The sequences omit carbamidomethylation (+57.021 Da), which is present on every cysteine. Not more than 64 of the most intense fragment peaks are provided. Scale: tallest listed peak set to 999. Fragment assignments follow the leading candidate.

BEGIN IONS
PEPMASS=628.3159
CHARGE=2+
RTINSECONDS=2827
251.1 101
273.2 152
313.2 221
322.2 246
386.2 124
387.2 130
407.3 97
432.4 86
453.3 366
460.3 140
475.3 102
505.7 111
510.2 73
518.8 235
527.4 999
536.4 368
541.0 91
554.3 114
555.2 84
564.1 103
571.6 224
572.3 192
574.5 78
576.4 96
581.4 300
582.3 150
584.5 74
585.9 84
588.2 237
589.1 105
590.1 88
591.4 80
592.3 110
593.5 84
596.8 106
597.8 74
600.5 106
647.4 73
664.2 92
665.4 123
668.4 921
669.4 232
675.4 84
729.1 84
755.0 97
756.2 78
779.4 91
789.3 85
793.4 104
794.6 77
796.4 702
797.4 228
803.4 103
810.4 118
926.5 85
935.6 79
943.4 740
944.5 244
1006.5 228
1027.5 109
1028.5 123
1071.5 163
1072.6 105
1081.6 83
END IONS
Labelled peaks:
b3: 313.2
y2: 322.2
a4: 432.4
y3: 453.3
b4: 460.3
y8-H2O++: 527.4
y8++: 536.4
y4: 581.4
y4 iso1: 582.3
a6: 647.4
y5: 668.4
y5 iso1: 669.4
b6: 675.4
y6-NH3: 779.4
y6: 796.4
y6 iso1: 797.4
b7: 803.4
y7: 943.4
y7 iso1: 944.5
y8: 1071.5
y8 iso1: 1072.6
b9: 1081.6
Hits:
#1 IAQFQSQMFR [high]
PTMs: none; Molecular formula: C56H86N16O15S; Calculated mass: 1254.6179 Da; Precursor neutral mass: 1254.617 Da; Stretches of unproven order: I1-A2

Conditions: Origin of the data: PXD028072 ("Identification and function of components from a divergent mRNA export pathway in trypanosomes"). Sample species: Trypanosoma cruzi Dm28c. The study looks for protein interactors of the mRNA export factors TcSub2 and TceIF4AIII in Trypanosoma cruzi, to find new parts of the trypanosome mRNA maturation and export machinery. Each bait purification is paired with a wild-type control purification. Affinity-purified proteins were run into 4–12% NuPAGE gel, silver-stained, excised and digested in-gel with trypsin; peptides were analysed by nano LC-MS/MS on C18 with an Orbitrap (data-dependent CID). Digested with trypsin. Run on LTQ Orbitrap XL ETD. Fragment tolerance: 0.5 m/z.